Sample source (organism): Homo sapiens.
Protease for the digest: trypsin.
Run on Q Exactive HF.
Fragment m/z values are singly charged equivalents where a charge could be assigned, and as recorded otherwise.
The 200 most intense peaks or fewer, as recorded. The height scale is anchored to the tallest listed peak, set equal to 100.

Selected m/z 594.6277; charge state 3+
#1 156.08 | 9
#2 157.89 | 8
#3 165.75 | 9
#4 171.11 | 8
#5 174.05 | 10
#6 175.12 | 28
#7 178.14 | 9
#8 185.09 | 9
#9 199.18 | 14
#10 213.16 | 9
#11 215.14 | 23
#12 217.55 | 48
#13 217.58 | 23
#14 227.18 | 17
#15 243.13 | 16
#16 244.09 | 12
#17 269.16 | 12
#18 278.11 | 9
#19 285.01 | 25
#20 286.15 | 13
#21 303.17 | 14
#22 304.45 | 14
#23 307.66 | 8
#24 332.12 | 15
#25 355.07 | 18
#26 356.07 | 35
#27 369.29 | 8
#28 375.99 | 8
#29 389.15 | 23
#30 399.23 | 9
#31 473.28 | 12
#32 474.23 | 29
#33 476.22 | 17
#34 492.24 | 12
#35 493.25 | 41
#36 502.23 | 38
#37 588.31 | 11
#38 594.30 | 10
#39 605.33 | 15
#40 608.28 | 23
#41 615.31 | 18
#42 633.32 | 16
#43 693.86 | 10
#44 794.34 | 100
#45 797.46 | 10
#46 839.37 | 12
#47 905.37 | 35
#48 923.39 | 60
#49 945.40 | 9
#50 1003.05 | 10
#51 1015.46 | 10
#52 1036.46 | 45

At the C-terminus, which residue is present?
R, that is, arginine.

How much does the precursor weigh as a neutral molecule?
(m/z − 1.00728) × 3 = 1780.861 Da.

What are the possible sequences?
EGYGLLILEGEDW(+3.99)QR (prob. 90%)

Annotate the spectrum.
171.11 is int. GL, 175.12 is y1, 199.18 is int. LL-CO, 215.14 is int. LE-CO, 227.18 is int. LL, 243.13 is int. LE, 278.11 is int. GYG, 286.15 is y2-NH3, 303.17 is y2, 332.12 is b3-H2O, 389.15 is b4-H2O, 476.22 is y3-NH3, 493.25 is y3, 502.23 is b5-H2O, 605.33 is a6, 608.28 is y4, 615.31 is b6-H2O, 633.32 is b6, 794.34 is y6, 905.37 is y7-H2O, 923.39 is y7, 1036.46 is y8